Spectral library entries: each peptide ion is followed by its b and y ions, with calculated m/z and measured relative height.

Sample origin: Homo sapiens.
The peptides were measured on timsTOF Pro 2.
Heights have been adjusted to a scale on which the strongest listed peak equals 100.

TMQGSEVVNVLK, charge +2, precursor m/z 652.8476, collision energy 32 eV
(361.154; 76) <b_3>,
(473.308; 79) <y_4>,
(572.377; 73) <y_5>,
(671.445; 62) <y_6>,
(800.488; 79) <y_7>,
(887.520; 91) <y_8>,
(944.541; 100) <y_9>,
(1072.600; 11) <y_10>

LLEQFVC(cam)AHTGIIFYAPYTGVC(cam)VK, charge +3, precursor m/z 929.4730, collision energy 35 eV
(484.277; 52) <b_4>,
(562.302; 99) <y_5>,
(628.808; 58) <b_11^2>,
(652.821; 81) <y_11^2>,
(663.349; 32) <y_6>,
(685.350; 60) <b_12^2>,
(741.892; 74) <b_13^2>,
(815.427; 57) <b_14^2>,
(896.958; 100) <b_15^2>,
(923.466; 68) <y_8>,
(932.477; 75) <b_16^2>,
(961.481; 72) <b_8>,
(994.503; 50) <y_9>,
(1113.059; 51) <b_19^2>,
(1157.566; 25) <y_10>,
(1280.622; 83) <y_22^2>,
(1304.634; 41) <y_11>

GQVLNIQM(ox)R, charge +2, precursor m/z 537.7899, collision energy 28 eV
(398.240; 100) <b_4>,
(450.213; 50) <y_3>,
(512.283; 81) <b_5>,
(563.297; 50) <y_4>,
(625.367; 26) <b_6>,
(677.340; 53) <y_5>,
(790.424; 76) <y_6>,
(889.492; 52) <y_7>

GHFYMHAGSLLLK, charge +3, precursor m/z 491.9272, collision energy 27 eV
(342.156; 46) <b_3>,
(373.281; 63) <y_3>,
(419.761; 100) <y_8^2>,
(505.219; 63) <b_4>,
(551.250; 76) <b_10^2>,
(573.397; 38) <y_5>,
(607.792; 88) <b_11^2>,
(630.419; 38) <y_6>,
(636.260; 60) <b_5>,
(640.347; 57) <y_11^2>,
(701.456; 38) <y_7>,
(708.876; 48) <y_12^2>,
(838.515; 12) <y_8>,
(1132.618; 33) <y_10>

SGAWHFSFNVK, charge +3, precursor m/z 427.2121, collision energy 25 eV
(439.730; 51) <y_7^2>,
(507.293; 66) <y_4>,
(532.769; 100) <y_8^2>,
(594.325; 50) <y_5>,
(596.799; 68) <y_10^2>,
(741.393; 64) <y_6>,
(878.452; 46) <y_7>

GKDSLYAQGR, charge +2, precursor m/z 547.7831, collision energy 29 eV
(301.151; 66) <b_3>,
(431.236; 37) <y_4>,
(501.267; 87) <b_5>,
(594.299; 82) <y_5>,
(707.383; 55) <y_6>,
(735.367; 46) <b_7>,
(794.416; 74) <y_7>,
(863.426; 100) <b_8>,
(909.442; 66) <y_8>

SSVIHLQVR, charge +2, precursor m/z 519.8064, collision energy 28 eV
(274.140; 39) <b_3>,
(515.330; 100) <y_4>,
(524.283; 79) <b_5>,
(652.389; 67) <y_5>,
(765.425; 49) <b_7>,
(765.473; 35) <y_6>,
(864.494; 35) <b_8>

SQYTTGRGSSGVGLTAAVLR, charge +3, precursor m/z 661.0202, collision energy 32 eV
(400.753; 90) <y_8^2>,
(541.747; 67) <b_11^2>,
(591.281; 43) <b_12^2>,
(619.792; 91) <b_13^2>,
(630.393; 67) <y_6>,
(743.477; 62) <y_7>,
(794.379; 78) <b_7>,
(800.499; 100) <y_8>,
(883.481; 81) <y_18^2>,
(1181.555; 59) <b_12>

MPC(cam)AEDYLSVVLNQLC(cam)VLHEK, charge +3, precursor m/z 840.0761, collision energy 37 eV
(276.155; 61) <y_2>,
(389.131; 66) <b_3>,
(413.214; 64) <y_3>,
(513.774; 100) <y_8^2>,
(526.298; 36) <y_4>,
(570.795; 61) <y_9^2>,
(589.211; 71) <b_5>,
(625.367; 40) <y_5>,
(627.337; 99) <y_10^2>,
(704.238; 56) <b_6>,
(769.922; 77) <y_13^2>,
(785.397; 49) <y_6>,
(867.301; 31) <b_7>,
(898.482; 26) <y_7>,
(980.385; 42) <b_8>,
(1026.540; 37) <y_8>,
(1030.030; 70) <y_17^2>,
(1067.417; 71) <b_9>,
(1122.036; 49) <b_19^2>,
(1140.583; 33) <y_9>,
(1145.564; 53) <y_19^2>,
(1166.486; 19) <b_10>,
(1194.090; 49) <y_20^2>,
(1253.667; 57) <y_10>,
(1265.554; 46) <b_11>

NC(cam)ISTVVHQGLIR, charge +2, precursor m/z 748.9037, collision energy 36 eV
(275.081; 64) <b_2>,
(388.165; 72) <b_3>,
(458.309; 70) <y_4>,
(475.197; 58) <b_4>,
(576.245; 80) <b_5>,
(586.367; 45) <y_5>,
(675.313; 73) <b_6>,
(723.426; 52) <y_6>,
(774.381; 59) <b_7>,
(822.494; 65) <y_7>,
(911.440; 53) <b_8>,
(921.563; 87) <y_8>,
(1022.611; 31) <y_9>,
(1109.643; 100) <y_10>,
(1222.727; 44) <y_11>

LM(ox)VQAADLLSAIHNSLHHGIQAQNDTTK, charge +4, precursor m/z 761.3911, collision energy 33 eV
(559.291; 32) <b_5>,
(706.337; 35) <y_6>,
(745.355; 42) <b_7>,
(858.439; 58) <b_8>,
(900.940; 67) <y_16^2>,
(905.432; 71) <y_8>,
(915.980; 57) <b_17^2>,
(957.482; 48) <y_17^2>,
(1036.517; 87) <y_19^2>,
(1058.555; 27) <b_10>,
(1093.059; 100) <y_20^2>,
(1207.115; 76) <y_22^2>,
(1212.597; 57) <y_11>,
(1242.633; 36) <y_23^2>,
(1349.656; 31) <y_12>

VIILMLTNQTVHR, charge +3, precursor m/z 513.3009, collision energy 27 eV
(411.246; 52) <y_3>,
(484.767; 57) <y_8^2>,
(512.294; 94) <y_4>,
(550.287; 68) <y_9^2>,
(606.830; 51) <y_10^2>,
(640.353; 33) <y_5>,
(663.372; 100) <y_11^2>,
(754.395; 99) <y_6>,
(855.443; 40) <y_7>,
(968.527; 48) <y_8>,
(1099.568; 38) <y_9>